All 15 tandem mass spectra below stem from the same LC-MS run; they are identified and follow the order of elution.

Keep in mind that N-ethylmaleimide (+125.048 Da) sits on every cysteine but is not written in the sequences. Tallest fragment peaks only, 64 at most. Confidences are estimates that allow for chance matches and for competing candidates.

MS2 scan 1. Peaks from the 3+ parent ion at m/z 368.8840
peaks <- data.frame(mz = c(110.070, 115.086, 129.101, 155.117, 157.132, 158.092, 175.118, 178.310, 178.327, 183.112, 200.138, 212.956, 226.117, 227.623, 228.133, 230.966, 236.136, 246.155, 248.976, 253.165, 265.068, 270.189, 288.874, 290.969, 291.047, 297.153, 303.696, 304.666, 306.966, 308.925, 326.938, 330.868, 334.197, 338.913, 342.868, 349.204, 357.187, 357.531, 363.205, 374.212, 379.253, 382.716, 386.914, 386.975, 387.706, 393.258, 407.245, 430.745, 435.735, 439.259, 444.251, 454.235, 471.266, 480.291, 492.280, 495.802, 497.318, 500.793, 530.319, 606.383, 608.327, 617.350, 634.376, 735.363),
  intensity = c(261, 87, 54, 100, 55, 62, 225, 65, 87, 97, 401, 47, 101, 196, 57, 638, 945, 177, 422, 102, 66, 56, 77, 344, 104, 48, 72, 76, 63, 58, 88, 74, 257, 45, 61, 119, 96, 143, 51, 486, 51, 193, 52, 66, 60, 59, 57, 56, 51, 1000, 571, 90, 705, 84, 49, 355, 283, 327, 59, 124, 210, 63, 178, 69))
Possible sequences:
  NLLRHPQAR (secure)
Bond coverage: 8 of 8
Assigned peaks:
  110.070 imm(H)
  158.092 y(1)-NH3
  175.118 y(1)
  200.138 a(2)
  226.117 internal PQ
  227.623 y(4)-NH3^2+
  228.133 b(2)
  236.136 y(4)^2+
  246.155 y(2)
  297.153 internal PQA
  304.666 y(5)^2+
  330.868 y(8)^3+
  357.187 y(3)-NH3
  363.205 p-NH3^3+
  374.212 y(3)
  382.716 y(6)^2+
  430.745 y(7)-NH3^2+
  439.259 y(7)^2+
  454.235 y(4)-NH3
  471.266 y(4)
  480.291 b(4)-NH3
  495.802 y(8)^2+
  497.318 b(4)
  606.383 a(5)
  608.327 y(5)
  617.350 b(5)-NH3
  634.376 b(5)

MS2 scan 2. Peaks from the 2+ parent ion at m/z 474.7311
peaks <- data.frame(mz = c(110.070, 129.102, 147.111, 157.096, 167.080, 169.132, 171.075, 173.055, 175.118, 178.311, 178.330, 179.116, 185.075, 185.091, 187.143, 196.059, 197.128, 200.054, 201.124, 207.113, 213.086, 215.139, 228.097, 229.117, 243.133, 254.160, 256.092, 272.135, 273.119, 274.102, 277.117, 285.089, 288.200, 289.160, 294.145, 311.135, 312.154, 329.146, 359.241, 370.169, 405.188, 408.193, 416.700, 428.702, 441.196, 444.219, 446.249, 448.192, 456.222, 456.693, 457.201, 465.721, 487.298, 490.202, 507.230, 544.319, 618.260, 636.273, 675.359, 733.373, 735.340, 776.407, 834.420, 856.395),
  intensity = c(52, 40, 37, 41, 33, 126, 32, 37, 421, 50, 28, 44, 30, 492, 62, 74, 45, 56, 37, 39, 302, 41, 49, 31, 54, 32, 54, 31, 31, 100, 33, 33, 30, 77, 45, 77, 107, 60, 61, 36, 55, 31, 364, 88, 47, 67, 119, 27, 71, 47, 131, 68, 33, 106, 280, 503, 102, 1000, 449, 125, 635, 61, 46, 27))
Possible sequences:
  GDTMGQALR (secure)
Bond coverage: 7 of 8
Assigned peaks:
  173.055 b(2)
  175.118 y(1)
  256.092 b(3)-H2O
  274.102 b(3)
  288.200 y(2)
  359.241 y(3)
  465.721 p-H2O^2+
  487.298 y(4)
  544.319 y(5)
  675.359 y(6)
  776.407 y(7)

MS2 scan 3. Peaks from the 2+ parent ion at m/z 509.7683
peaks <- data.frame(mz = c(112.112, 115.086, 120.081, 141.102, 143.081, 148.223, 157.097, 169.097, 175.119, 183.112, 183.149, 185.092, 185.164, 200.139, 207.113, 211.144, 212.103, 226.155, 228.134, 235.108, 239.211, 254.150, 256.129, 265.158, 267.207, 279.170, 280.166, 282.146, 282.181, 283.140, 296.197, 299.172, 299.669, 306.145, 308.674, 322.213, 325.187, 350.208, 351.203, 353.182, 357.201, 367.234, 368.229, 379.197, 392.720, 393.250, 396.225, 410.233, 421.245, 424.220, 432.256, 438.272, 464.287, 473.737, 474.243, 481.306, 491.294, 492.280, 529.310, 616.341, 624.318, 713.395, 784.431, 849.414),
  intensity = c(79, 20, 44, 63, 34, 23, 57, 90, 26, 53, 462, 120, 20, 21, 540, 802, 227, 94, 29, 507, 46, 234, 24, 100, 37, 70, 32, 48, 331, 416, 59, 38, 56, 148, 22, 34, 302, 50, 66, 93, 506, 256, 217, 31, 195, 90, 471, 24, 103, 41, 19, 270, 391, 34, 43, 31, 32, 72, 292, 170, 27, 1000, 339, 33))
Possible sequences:
  SFAPSPSGLR (secure)
Bond coverage: 6 of 9
Assigned peaks:
  120.081 imm(F)
  175.119 y(1)
  207.113 a(2)
  235.108 b(2)
  256.129 internal APS
  265.158 y(5)^2+
  282.146 internal PSP
  299.669 y(6)-H2O^2+
  306.145 b(3)
  308.674 y(6)^2+
  353.182 internal APSP
  357.201 y(7)^2+
  392.720 y(8)^2+
  432.256 y(4)
  529.310 y(5)
  616.341 y(6)
  713.395 y(7)
  784.431 y(8)

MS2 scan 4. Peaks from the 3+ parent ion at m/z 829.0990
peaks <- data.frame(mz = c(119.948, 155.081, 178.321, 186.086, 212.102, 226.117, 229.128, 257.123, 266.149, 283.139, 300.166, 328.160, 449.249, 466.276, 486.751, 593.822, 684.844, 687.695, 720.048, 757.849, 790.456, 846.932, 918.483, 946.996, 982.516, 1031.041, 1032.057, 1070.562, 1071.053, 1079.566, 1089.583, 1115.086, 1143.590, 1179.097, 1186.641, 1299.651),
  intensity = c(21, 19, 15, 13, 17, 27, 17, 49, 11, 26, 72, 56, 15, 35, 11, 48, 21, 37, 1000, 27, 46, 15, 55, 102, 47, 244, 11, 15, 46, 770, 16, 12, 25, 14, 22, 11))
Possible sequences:
  GAAGAPPAGPGGRPGQPPAMPAGVPPPR (probable)
Bond coverage: 11 of 27
Assigned peaks:
  155.081 internal GP
  186.086 internal GQ
  212.102 internal GPG
  226.117 internal QP
  229.128 a(4)
  257.123 b(4)
  266.149 internal APP
  283.139 internal PGQ
  300.166 a(5)
  328.160 b(5)
  449.249 y(4)-NH3
  466.276 y(4)
  593.822 y(12)^2+
  790.456 y(8)
  918.483 y(19)^2+
  946.996 y(20)^2+
  982.516 y(21)^2+
  1031.041 y(22)^2+
  1071.053 y(23)-NH3^2+
  1079.566 y(23)^2+
  1089.583 y(11)
  1115.086 y(24)^2+
  1143.590 y(25)^2+
  1186.641 y(12)
  1299.651 b(16)

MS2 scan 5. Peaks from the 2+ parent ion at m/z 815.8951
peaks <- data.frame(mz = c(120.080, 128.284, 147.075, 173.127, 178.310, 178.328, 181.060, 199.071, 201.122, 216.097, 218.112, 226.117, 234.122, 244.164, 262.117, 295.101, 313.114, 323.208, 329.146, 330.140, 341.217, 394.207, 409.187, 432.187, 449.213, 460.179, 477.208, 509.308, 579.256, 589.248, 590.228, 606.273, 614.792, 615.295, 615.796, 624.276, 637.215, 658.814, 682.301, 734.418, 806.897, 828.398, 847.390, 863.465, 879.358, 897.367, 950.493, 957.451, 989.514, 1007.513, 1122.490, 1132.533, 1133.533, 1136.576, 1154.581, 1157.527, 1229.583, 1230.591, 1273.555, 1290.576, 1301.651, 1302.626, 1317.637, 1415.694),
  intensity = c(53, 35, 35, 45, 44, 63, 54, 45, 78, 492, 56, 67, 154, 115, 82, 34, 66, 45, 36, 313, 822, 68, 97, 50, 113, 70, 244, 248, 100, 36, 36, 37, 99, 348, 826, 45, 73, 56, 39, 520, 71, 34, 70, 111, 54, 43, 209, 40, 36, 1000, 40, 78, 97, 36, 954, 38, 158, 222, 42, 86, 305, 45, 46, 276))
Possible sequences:
  SQNFFGSEPQPAPPK (secure)
Bond coverage: 10 of 14
Assigned peaks:
  120.080 imm(F)
  199.071 b(2)-NH3
  216.097 b(2)
  226.117 internal PQ
  234.122 internal NF-CO
  244.164 y(2)
  262.117 internal NF
  313.114 b(3)-NH3
  323.208 y(3)-H2O
  330.140 b(3)
  341.217 y(3)
  394.207 internal PQPA
  409.187 internal NFF
  449.213 a(4)
  460.179 b(4)-NH3
  477.208 b(4)
  509.308 y(5)
  624.276 b(5)
  734.418 y(7)
  806.897 p-H2O^2+
  863.465 y(8)
  879.358 b(8)-H2O
  897.367 b(8)
  950.493 y(9)
  1007.513 y(10)
  1122.490 b(10)
  1136.576 y(11)-H2O
  1154.581 y(11)
  1273.555 b(12)-NH3
  1290.576 b(12)
  1301.651 y(12)
  1415.694 y(13)

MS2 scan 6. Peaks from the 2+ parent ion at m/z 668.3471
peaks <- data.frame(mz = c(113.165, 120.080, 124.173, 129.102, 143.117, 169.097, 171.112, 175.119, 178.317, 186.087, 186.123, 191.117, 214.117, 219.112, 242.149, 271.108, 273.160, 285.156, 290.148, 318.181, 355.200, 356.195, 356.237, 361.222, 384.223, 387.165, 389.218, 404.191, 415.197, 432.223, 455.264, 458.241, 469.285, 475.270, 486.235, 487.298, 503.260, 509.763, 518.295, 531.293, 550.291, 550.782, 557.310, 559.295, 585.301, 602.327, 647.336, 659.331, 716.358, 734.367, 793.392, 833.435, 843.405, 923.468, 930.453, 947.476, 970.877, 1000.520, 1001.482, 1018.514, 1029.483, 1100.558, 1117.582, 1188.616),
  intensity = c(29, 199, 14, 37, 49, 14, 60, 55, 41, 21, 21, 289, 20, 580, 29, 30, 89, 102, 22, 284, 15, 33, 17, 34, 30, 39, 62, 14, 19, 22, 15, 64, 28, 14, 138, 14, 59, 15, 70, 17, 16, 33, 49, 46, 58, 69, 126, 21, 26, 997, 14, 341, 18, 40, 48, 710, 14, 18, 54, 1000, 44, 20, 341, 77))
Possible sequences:
  FAVANVSEETLR (secure)
Bond coverage: 9 of 11
Assigned peaks:
  120.080 imm(F)
  143.117 internal AV-CO
  171.112 internal AV
  175.119 y(1)
  186.087 internal AN
  186.123 internal NV-CO
  191.117 a(2)
  214.117 internal NV
  219.112 b(2)
  242.149 internal AVA
  285.156 internal VAN
  318.181 b(3)
  361.222 a(4)
  384.223 internal VANV
  389.218 b(4)
  486.235 b(5)-NH3
  503.260 b(5)
  509.763 y(9)^2+
  518.295 y(4)
  550.291 y(10)-H2O^2+
  550.782 y(10)-NH3^2+
  559.295 y(10)^2+
  585.301 b(6)-NH3
  602.327 b(6)
  647.336 y(5)
  716.358 y(6)-H2O
  734.367 y(6)
  833.435 y(7)
  930.453 y(8)-NH3
  947.476 y(8)
  1001.482 y(9)-NH3
  1018.514 y(9)
  1100.558 y(10)-NH3
  1117.582 y(10)
  1188.616 y(11)

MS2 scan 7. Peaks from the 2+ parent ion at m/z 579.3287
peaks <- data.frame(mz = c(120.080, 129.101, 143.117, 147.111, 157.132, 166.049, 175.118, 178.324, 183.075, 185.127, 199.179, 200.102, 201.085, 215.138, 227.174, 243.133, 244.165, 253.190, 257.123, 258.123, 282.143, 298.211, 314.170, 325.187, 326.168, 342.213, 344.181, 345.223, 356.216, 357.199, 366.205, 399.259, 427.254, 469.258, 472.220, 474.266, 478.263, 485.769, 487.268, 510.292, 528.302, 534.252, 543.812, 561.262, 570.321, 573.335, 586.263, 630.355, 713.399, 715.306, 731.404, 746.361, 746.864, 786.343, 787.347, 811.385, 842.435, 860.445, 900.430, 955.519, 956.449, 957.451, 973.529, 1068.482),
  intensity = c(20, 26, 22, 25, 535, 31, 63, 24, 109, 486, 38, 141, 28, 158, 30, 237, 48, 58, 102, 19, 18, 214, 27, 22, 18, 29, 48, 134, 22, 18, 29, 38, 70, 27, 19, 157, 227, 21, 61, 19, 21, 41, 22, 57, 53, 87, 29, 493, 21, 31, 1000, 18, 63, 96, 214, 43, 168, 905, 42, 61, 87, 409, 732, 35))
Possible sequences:
  ALLETGVEGIR (secure)
Bond coverage: 9 of 10
Assigned peaks:
  157.132 a(2)
  175.118 y(1)
  185.127 b(2)
  199.179 internal LL-CO
  215.138 internal LE-CO
  227.174 internal LL
  243.133 internal LE
  298.211 b(3)
  326.168 internal LET-H2O
  344.181 internal LET
  345.223 y(3)
  356.216 internal LLE
  357.199 y(7)-H2O^2+
  366.205 y(7)^2+
  399.259 a(4)
  427.254 b(4)
  474.266 y(4)
  478.263 y(9)-H2O^2+
  487.268 y(9)^2+
  510.292 b(5)-H2O
  528.302 b(5)
  543.812 y(10)^2+
  570.321 p-H2O^2+
  573.335 y(5)
  630.355 y(6)
  713.399 y(7)-H2O
  731.404 y(7)
  842.435 y(8)-H2O
  860.445 y(8)
  955.519 y(9)-H2O
  973.529 y(9)

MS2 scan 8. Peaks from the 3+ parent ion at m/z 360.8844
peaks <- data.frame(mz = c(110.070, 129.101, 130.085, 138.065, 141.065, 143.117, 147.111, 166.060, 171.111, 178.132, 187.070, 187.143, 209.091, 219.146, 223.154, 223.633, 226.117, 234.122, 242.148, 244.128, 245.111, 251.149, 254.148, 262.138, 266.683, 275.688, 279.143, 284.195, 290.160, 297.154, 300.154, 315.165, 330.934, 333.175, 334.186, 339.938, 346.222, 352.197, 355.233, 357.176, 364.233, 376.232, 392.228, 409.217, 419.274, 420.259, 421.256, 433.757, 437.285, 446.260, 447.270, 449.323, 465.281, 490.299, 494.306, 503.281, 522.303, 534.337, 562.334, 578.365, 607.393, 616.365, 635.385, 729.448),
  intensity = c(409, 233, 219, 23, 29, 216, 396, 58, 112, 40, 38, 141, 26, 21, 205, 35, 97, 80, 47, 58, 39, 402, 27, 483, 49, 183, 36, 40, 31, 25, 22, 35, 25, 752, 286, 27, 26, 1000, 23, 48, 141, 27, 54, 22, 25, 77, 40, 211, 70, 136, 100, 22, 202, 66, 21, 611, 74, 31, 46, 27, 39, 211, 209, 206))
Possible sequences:
  TLHILGLADK (secure)
Bond coverage: 9 of 9
Assigned peaks:
  110.070 imm(H)
  129.101 y(1)-H2O
  130.085 y(1)-NH3
  143.117 internal LG-CO
  147.111 y(1)
  171.111 internal LG
  187.070 internal AD
  187.143 a(2)
  223.154 internal LH-CO
  223.633 y(4)^2+
  242.148 internal GLA
  244.128 y(2)-H2O
  245.111 y(2)-NH3
  251.149 internal LH
  262.138 y(2)
  284.195 internal ILG
  300.154 internal LAD
  315.165 y(3)-H2O
  333.175 y(3)
  334.186 b(3)-H2O
  352.197 b(3)
  355.233 internal LGLA
  357.176 internal GLAD
  364.233 internal LHI
  421.256 internal HILG
  433.757 y(8)^2+
  437.285 a(4)
  446.260 y(4)
  447.270 b(4)-H2O
  465.281 b(4)
  490.299 y(9)^2+
  503.281 y(5)
  578.365 b(5)
  607.393 a(6)
  616.365 y(6)
  635.385 b(6)
  729.448 y(7)

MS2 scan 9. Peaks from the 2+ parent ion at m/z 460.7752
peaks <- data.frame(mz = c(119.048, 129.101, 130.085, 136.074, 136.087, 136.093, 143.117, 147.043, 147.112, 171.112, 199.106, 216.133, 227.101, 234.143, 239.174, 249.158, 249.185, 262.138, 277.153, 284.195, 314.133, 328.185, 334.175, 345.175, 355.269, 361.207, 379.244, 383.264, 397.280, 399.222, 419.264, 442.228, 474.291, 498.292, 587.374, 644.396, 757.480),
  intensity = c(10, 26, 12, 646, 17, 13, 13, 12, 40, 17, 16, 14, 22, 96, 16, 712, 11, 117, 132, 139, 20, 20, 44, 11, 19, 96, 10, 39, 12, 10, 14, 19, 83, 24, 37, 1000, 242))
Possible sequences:
  YLGLLVDK (secure)
Bond coverage: 7 of 7
Assigned peaks:
  129.101 y(1)-H2O
  130.085 y(1)-NH3
  136.074 imm(Y)
  143.117 internal LG-CO
  147.112 y(1)
  171.112 internal LG
  249.158 a(2)
  262.138 y(2)
  277.153 b(2)
  284.195 internal LGL
  328.185 internal LVD
  334.175 b(3)
  361.207 y(3)
  379.244 y(7)^2+
  383.264 internal GLLV
  397.280 internal LGLL
  474.291 y(4)
  587.374 y(5)
  644.396 y(6)
  757.480 y(7)

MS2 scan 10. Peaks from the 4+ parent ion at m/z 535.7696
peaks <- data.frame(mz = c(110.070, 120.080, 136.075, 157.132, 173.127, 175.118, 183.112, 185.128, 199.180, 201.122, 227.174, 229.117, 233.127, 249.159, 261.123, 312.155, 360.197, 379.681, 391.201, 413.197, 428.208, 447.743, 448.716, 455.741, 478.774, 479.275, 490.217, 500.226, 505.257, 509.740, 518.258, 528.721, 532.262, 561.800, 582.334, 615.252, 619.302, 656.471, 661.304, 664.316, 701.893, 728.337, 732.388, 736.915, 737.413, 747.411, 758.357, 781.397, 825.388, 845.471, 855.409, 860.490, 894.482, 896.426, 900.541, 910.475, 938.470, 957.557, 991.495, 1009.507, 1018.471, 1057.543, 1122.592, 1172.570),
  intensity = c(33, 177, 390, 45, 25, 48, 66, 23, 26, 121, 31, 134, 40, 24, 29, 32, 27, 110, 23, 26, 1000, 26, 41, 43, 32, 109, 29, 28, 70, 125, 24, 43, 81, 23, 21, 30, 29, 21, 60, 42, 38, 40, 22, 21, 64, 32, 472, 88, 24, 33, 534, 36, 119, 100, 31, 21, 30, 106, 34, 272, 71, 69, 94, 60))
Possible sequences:
  LDFAGHSPLAIYPPEGYHR (secure)
Bond coverage: 11 of 18
Assigned peaks:
  110.070 imm(H)
  120.080 imm(F)
  136.075 imm(Y)
  157.132 internal LA-CO
  175.118 y(1)
  185.128 internal LA
  201.122 a(2)
  229.117 b(2)
  233.127 internal YP-CO
  261.123 internal YP
  379.681 y(6)^2+
  413.197 b(8)^2+
  428.208 y(7)^2+
  505.257 b(10)^2+
  509.740 y(8)^2+
  532.262 y(4)
  561.800 b(11)^2+
  661.304 y(5)
  728.337 b(7)
  758.357 y(6)
  825.388 b(8)
  855.409 y(7)
  910.475 a(9)
  938.470 b(9)
  991.495 b(10)-H2O
  1009.507 b(10)
  1018.471 y(8)
  1122.592 b(11)

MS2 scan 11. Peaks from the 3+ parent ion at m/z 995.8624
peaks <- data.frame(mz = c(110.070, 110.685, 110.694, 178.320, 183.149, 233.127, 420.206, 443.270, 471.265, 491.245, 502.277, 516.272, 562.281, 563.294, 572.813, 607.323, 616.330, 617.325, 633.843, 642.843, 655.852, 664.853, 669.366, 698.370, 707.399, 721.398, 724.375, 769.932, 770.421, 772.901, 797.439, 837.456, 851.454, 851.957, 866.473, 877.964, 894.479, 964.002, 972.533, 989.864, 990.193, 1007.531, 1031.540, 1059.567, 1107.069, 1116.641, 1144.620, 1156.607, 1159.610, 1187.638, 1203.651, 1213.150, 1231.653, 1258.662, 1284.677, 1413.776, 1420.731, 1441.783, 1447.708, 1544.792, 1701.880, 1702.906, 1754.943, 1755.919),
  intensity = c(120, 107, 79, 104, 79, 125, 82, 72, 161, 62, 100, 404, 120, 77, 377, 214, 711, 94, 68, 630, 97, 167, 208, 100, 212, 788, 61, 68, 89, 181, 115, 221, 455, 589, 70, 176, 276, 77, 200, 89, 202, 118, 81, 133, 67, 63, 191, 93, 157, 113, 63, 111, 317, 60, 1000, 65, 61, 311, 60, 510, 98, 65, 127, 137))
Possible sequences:
  RSNLPTPQHLSPLPYPGASPTVIAAASDK (secure)
Bond coverage: 15 of 28
Assigned peaks:
  110.070 imm(H)
  420.206 y(4)
  443.270 a(4)
  471.265 b(4)
  491.245 y(5)
  516.272 b(9)^2+
  562.281 y(6)
  563.294 internal PQHLS
  572.813 b(10)^2+
  607.323 b(11)-H2O^2+
  616.330 b(11)^2+
  633.843 y(14)-H2O^2+
  642.843 y(14)^2+
  655.852 b(12)-H2O^2+
  664.853 b(12)^2+
  669.366 b(6)
  721.398 b(13)^2+
  724.375 y(15)^2+
  769.932 b(14)^2+
  772.901 y(16)^2+
  851.454 b(15)^2+
  851.957 b(15)^2+ isotope
  877.964 y(18)^2+
  894.479 b(8)
  964.002 b(18)^2+
  972.533 y(10)
  989.864 p-H2O^3+
  990.193 p-NH3^3+
  1007.531 b(19)^2+
  1031.540 b(9)
  1059.567 y(11)
  1144.620 b(10)
  1203.651 b(23)-H2O^2+
  1231.653 b(11)
  1284.677 y(14)
  1441.783 b(13)
  1544.792 y(16)
  1754.943 y(18)

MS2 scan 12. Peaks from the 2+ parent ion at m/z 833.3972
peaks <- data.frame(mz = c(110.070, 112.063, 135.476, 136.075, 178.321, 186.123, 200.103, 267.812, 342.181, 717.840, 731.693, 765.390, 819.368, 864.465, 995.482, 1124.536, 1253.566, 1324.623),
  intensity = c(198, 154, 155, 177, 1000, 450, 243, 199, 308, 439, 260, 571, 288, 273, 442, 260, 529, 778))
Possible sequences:
  NVQAEEMVEFASGVR (probable)
Bond coverage: 6 of 14
Assigned peaks:
  186.123 a(2)
  200.103 internal QA
  342.181 b(3)
  717.840 y(13)-H2O^2+
  765.390 y(7)
  864.465 y(8)
  995.482 y(9)
  1124.536 y(10)
  1253.566 y(11)
  1324.623 y(12)

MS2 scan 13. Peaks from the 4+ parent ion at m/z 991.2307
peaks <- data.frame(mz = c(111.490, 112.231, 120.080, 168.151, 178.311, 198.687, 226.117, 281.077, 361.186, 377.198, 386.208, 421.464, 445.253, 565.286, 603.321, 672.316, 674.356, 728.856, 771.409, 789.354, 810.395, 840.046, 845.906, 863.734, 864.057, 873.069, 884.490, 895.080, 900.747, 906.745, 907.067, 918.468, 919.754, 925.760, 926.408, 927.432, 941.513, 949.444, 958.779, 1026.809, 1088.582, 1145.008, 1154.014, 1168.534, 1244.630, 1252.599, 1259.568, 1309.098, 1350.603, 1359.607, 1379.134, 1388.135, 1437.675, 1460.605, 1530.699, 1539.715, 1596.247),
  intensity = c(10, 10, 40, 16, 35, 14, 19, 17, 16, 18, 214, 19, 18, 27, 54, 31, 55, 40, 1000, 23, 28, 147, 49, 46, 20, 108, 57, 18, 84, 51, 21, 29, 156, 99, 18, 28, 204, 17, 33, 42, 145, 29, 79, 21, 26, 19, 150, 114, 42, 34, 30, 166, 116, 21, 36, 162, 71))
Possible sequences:
  IPLGPTDHSPNPTEYAYGGHDSPNVTGVFGIPAGTAAQR (probable)
Bond coverage: 18 of 38
Assigned peaks:
  120.080 imm(F)
  226.117 internal PAG
  361.186 internal GVFG
  386.208 y(8)^2+
  445.253 y(4)
  565.286 b(11)^2+
  603.321 y(6)
  674.356 y(7)
  728.856 b(14)^2+
  771.409 y(8)
  810.395 b(15)^2+
  840.046 b(24)^3+
  845.906 b(16)^2+
  873.069 b(25)^3+
  884.490 y(9)
  906.745 b(26)^3+
  918.468 b(9)
  925.760 b(27)^3+
  927.432 b(17)^2+
  941.513 y(10)
  958.779 b(28)^3+
  1026.809 b(30)^3+
  1088.582 y(11)
  1145.008 b(22)-H2O^2+
  1154.014 b(22)^2+
  1259.568 b(24)^2+
  1309.098 b(25)^2+
  1350.603 b(26)-H2O^2+
  1379.134 b(27)-H2O^2+
  1388.135 b(27)^2+
  1437.675 b(28)^2+
  1530.699 b(30)-H2O^2+
  1539.715 b(30)^2+
  1596.247 b(31)^2+

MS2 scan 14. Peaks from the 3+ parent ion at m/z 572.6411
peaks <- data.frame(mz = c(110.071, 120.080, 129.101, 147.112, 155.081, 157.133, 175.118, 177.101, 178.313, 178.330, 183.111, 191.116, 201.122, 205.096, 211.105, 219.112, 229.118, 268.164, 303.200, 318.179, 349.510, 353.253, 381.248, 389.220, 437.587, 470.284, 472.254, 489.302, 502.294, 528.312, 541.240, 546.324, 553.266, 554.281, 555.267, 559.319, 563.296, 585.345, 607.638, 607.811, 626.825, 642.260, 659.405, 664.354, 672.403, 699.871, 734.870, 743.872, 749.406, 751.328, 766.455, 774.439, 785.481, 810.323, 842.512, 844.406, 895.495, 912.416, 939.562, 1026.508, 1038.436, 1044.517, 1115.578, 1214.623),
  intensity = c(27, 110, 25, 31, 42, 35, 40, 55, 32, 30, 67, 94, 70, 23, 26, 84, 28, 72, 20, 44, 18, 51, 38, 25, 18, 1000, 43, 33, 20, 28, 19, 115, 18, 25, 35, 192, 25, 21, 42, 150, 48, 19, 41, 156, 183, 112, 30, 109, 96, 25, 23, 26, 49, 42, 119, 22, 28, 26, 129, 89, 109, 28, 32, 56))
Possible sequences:
  AFVAIGDFEGHVGLGVK (secure)
Bond coverage: 9 of 16
Assigned peaks:
  110.071 imm(H)
  120.080 imm(F)
  129.101 y(1)-H2O
  147.112 y(1)
  191.116 a(2)
  219.112 b(2)
  303.200 y(3)
  318.179 b(3)
  389.220 b(4)
  502.294 b(5)
  559.319 b(6)
  607.811 y(12)^2+
  664.354 y(13)^2+
  699.871 y(14)^2+
  749.406 y(15)^2+
  766.455 y(8)
  895.495 y(9)
  1214.623 y(12)
Probably co-isolated: GFPGLIGVVER [z=2] - y(1) 175.118, b(2) 205.096, b(5) 472.254, y(6) 672.403, y(7) 785.481, y(8) 842.512, y(9) 939.562

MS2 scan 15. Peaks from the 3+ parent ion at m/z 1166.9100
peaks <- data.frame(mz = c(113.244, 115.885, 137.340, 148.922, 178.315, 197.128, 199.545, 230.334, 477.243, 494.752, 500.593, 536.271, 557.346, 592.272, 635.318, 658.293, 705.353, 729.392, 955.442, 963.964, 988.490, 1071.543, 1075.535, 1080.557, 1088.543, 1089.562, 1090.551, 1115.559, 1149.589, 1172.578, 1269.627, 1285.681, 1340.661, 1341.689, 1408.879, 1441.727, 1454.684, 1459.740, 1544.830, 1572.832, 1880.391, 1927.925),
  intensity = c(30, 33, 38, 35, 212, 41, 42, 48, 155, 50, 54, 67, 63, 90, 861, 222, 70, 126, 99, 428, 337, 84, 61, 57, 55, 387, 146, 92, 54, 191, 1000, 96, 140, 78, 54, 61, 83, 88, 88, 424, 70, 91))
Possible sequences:
  RTSVLGDSATTPVSSLPGNGFNAPPSPWIDQSSR (probable)
Bond coverage: 15 of 33
Assigned peaks:
  197.128 internal PV
  477.243 y(4)
  494.752 b(10)^2+
  536.271 b(11)-H2O^2+
  557.346 b(5)
  592.272 y(5)
  635.318 y(11)^2+
  705.353 y(6)
  729.392 b(7)
  955.442 y(18)-NH3^2+
  963.964 y(18)^2+
  988.490 b(10)
  1071.543 b(11)-H2O
  1075.535 y(9)
  1089.562 b(11)
  1115.559 b(23)^2+
  1172.578 y(10)
  1269.627 y(11)
  1285.681 b(13)
  1340.661 y(12)
  1441.727 b(15)-H2O
  1454.684 y(13)
  1459.740 b(15)
  1544.830 a(16)
  1572.832 b(16)

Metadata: Organisms in this study: Yarrowia lipolytica and Rhodotorula toruloides. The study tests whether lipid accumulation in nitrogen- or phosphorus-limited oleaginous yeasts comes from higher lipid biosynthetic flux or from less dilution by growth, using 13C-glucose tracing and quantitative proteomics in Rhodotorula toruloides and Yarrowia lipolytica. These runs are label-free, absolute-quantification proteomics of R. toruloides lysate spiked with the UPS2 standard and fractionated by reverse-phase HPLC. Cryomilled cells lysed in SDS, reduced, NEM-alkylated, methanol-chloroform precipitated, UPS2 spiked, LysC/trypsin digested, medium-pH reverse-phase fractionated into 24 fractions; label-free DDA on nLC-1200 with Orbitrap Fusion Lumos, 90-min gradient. Sample conditions: strain: IFO0880; material: cells; method: label-free data-dependent acquisition, Orbitrap Fusion Lumos. The protease here was trypsin. The technique used to fragment the peptides was HCD.